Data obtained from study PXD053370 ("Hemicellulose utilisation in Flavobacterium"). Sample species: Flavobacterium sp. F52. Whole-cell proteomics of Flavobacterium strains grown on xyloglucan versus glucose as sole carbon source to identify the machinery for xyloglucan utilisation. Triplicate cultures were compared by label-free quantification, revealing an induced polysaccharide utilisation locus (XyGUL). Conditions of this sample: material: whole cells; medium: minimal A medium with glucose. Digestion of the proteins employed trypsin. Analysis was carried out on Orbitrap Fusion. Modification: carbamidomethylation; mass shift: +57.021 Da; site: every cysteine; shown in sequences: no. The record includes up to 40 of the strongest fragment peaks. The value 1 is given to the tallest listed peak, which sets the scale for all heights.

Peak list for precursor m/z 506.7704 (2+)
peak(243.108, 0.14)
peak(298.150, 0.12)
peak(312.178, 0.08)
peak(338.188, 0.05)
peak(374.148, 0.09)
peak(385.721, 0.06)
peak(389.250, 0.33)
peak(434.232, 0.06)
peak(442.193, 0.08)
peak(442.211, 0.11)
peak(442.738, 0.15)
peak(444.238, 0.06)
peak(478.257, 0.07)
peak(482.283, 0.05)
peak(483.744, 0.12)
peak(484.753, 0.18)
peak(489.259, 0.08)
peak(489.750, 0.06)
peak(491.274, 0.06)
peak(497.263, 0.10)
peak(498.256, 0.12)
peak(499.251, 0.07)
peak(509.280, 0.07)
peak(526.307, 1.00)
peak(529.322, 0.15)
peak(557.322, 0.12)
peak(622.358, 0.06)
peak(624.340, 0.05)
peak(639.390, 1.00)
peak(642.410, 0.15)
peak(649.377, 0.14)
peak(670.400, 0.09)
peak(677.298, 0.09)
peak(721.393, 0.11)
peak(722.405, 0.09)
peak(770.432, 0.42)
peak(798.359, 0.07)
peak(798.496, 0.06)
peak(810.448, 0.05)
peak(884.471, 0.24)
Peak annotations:
389.25 y3 +TIR
526.31 y4 +H
639.39 y5 +L
770.43 y6 +M
385.72 y6++
884.47 y7 +N
442.74 y7++
478.26 y8++ +A
243.11 b3 +GAN
374.15 b4 +M
509.28 y4-NH3
622.36 y5-NH3
434.23 y7-NH3++
498.26 precursor-NH3++
Peptide matches:
* GANMLHTIR: moderate
* GANMIHTIR: very weak
The I/L forms fit the peaks equally well.